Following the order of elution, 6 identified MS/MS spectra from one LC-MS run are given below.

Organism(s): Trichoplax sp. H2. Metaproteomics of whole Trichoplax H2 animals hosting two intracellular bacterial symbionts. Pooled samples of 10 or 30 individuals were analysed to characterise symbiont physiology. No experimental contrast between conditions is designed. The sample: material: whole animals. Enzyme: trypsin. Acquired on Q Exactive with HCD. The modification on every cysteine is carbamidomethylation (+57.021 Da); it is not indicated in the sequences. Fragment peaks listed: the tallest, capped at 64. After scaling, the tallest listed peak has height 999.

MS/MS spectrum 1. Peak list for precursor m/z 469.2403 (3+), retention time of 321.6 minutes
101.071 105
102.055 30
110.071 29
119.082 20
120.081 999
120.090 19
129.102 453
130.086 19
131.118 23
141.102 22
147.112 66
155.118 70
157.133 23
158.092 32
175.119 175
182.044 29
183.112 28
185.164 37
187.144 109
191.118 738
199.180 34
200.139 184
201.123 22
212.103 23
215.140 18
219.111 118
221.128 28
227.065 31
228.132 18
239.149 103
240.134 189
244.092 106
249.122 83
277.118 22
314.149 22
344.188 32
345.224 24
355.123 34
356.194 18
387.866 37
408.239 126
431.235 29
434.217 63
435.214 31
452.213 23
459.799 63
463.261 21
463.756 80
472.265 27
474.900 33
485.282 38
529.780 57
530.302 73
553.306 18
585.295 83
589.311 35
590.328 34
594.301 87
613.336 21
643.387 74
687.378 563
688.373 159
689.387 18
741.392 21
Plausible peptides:
* AFEDQKPGTSGLR 0.99
Fragment matches:
mz,ion
101.071,Imm-Q
102.055,Imm-E
120.081,Imm-F
158.092,y1-NH3
175.119,y1
191.118,a2
219.111,b2
244.092,DQ internal
249.122,FE-CO internal
277.118,FE internal
344.188,y7++
345.224,y3
408.239,y8++
463.261,y9-H2O++
463.756,y9-NH3++
472.265,y9++
529.780,y10++
585.295,y11-H2O++
590.328,y6
594.301,y11++
687.378,y7

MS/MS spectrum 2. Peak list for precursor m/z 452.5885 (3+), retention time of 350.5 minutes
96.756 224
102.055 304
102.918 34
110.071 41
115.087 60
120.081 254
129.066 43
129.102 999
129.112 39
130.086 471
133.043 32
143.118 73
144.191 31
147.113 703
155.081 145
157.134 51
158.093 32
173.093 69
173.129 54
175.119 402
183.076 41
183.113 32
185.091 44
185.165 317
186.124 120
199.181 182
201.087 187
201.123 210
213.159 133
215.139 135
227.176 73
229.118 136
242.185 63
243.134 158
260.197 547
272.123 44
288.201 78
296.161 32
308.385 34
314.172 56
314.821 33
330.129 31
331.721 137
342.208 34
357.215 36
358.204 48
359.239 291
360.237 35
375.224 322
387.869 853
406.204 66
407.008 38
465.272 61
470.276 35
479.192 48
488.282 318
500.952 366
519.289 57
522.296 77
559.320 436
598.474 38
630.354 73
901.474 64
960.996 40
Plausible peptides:
* VILEAEAAAEAIR 0.99
Fragment matches:
mz,ion
102.055,Imm-E
129.112,Imm-R
158.093,y1-NH3
175.119,y1
185.165,a2
213.159,b2
272.123,AEA internal
288.201,y2
296.161,LEA-H2O internal
314.172,LEA internal
330.129,EAE internal
342.208,y3-NH3
359.239,y3
470.276,y4-H2O
488.282,y4
559.320,y5
630.354,y6
901.474,y9

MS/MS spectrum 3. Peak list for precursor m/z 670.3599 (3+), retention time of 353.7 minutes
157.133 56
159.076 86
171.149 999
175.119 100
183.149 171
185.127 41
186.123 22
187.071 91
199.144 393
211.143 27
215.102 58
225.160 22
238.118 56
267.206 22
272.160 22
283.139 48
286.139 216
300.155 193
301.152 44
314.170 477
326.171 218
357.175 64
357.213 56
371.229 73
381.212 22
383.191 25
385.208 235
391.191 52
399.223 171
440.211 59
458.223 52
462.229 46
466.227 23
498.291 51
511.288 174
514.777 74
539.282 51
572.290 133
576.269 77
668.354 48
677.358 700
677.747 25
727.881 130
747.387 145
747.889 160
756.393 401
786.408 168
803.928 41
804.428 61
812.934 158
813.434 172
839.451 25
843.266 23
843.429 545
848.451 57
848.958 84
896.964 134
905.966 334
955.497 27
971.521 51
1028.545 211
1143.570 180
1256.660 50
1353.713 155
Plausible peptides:
* VVDALGTPIDGKGPINASER 0.99
Fragment matches:
mz,ion
157.133,AL-CO internal
159.076,GT internal
171.149,a2
175.119,y1
183.149,PI-CO internal
185.127,AL internal
186.123,GK internal
187.071,DA internal
199.144,b2
211.143,PI internal
215.102,VD internal
272.160,LGT internal
286.139,VDA internal
300.155,DAL internal
301.152,DGK internal
314.170,b3
326.171,PID internal
357.175,DALG internal
357.213,a4
383.191,PIDG internal
385.208,b4
391.191,y3
399.223,VDAL internal
462.229,y4
498.291,b5
511.288,PIDGK internal
514.777,y10++
572.290,y11++
576.269,y5
668.354,y13-H2O++
677.358,y13++
727.881,y14++
747.387,y15-H2O++
747.889,y15-H2O++ isotope
756.393,y15++
786.408,y7
803.928,y16-H2O++
804.428,y16-NH3++
812.934,y16++
813.434,y16++ isotope
839.451,y17-H2O++
843.429,y8
848.451,y17++
848.958,y17++ isotope
896.964,y18-H2O++
905.966,y18++
955.497,y19++
971.521,y9
1028.545,y10
1143.570,y11
1256.660,y12
1353.713,y13

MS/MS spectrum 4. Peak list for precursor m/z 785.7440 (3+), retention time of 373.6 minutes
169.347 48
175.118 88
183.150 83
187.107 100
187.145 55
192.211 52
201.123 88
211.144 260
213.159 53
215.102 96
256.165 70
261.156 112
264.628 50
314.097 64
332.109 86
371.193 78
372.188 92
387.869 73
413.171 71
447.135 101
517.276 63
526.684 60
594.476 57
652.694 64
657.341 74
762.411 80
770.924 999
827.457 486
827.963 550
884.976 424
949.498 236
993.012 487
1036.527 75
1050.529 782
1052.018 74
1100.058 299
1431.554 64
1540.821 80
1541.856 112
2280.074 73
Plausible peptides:
* GVVDSEDLPLNISRETLQQNK 0.90
Fragment matches:
mz,ion
183.150,LP-CO internal
187.107,VD-CO internal
201.123,IS internal
211.144,LP internal
215.102,VD internal
256.165,b3
261.156,y2
314.097,DSE-H2O internal
332.109,DSE internal
371.193,b4
372.188,y3-NH3
447.135,DSED internal
517.276,y4
657.341,y11-NH3++
762.411,y13-NH3++
770.924,y13++
827.457,y14++
827.963,y14++ isotope
884.976,y15++
949.498,y16++
993.012,y17++
1050.529,y18++
1100.058,y19++
1540.821,y13

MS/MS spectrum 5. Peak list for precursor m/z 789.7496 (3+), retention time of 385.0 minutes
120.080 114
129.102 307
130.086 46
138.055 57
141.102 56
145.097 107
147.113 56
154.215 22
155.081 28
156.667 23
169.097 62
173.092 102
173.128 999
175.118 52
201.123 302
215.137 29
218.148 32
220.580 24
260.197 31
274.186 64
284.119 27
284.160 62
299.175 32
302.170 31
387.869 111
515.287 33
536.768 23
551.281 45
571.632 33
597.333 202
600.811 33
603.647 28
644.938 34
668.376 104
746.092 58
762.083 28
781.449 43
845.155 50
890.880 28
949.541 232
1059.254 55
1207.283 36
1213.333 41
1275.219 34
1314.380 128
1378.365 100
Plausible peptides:
* KLTGDPNLDFVAM[Oxidation]PALAPPEVR 0.90
Fragment matches:
mz,ion
120.080,Imm-F
175.118,y1
274.186,y2
299.175,y5++
515.287,b5
551.281,b10++
597.333,y5
600.811,b11++
668.376,y6
781.449,y7
949.541,y9

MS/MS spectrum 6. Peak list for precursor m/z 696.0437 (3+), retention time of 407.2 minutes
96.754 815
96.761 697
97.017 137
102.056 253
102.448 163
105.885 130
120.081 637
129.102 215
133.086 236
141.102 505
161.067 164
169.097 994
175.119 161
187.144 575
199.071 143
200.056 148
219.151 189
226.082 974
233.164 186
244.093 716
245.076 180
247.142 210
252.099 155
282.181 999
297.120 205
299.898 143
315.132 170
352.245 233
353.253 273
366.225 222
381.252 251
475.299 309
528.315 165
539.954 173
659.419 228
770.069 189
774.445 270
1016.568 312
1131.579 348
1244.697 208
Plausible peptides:
* ENAPAIVFIDEIDAIATKR 0.99
Fragment matches:
mz,ion
102.056,a1
120.081,Imm-F
175.119,y1
226.082,b2-H2O
244.093,b2
282.181,PAI internal
297.120,b3-H2O
315.132,b3
381.252,PAIV internal
475.299,y4
528.315,PAIVF internal
659.419,y6
774.445,y7
1016.568,y9
1244.697,y11